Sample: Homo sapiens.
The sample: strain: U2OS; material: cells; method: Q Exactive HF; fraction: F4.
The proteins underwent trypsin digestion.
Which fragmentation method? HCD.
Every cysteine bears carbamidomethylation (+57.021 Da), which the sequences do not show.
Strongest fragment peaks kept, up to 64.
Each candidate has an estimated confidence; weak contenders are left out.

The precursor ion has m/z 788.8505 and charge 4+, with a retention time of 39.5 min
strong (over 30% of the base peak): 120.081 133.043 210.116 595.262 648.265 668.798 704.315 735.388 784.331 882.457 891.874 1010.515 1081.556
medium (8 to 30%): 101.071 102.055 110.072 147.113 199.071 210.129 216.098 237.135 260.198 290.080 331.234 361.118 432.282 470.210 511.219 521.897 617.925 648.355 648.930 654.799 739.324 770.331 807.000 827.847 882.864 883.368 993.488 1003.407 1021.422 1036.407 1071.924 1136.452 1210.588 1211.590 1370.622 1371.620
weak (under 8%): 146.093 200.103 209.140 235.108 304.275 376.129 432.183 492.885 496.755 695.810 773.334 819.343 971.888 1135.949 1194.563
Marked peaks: y1 = 147.113 | y2 = 260.198 | y3 = 331.234 | y4 = 432.282 | y6 = 648.355 | y7 = 735.388 | y8 = 882.457 | y9 = 1010.515 | y10 = 1081.556 | y11 = 1210.588 | y12 = 1370.622 | b2 = 237.135 | b7^2 = 432.183 | b9 = 1021.422 | b9^2 = 511.219 | b11^2 = 595.262 | b12^2 = 668.798 | b13^2 = 704.315 | b14^2 = 784.331 | b15^2 = 827.847 | b16^2 = 891.874 | b17^2 = 971.888 | b17^3 = 648.265 | b18^2 = 1036.407 | b19^2 = 1071.924 | b20^2 = 1135.949 | y9-NH3 = 993.488 | y9-H2O^2 = 496.755 | b9-H2O = 1003.407 | b13-NH3^2 = 695.810 | b15-NH3^2 = 819.343 | b16-H2O^2 = 882.864 | b16-NH3^2 = 883.368 | a2 = 209.140 | internal AQ = 200.103 | internal SQ = 216.098 | internal FS = 235.108 | internal CE = 290.080 | internal CEA = 361.118 | internal CSQ = 376.129 | Imm-Q = 101.071 | Imm-E = 102.055 | Imm-H = 110.072 | Imm-F = 120.081 | Imm-C(cam) = 133.043 | b20^2 M+1 = 1136.452 | y11 M+1 = 1211.590 | y12 M+1 = 1371.620
Candidates: {"HVNSCHQGTPAFACSQCEAQFSSETALK": 0.99}
Modifications: only the fixed ones; Molecular formula: C130H198N40O46S3; Error: +5.8 ppm; Bond coverage: 19 of 27; Taxon: Homo sapiens; Neutral mass: 3151.373 Da; Order taken from the database: H1-V2, N3-Q7, G8-T9, P10-A11, S23-E24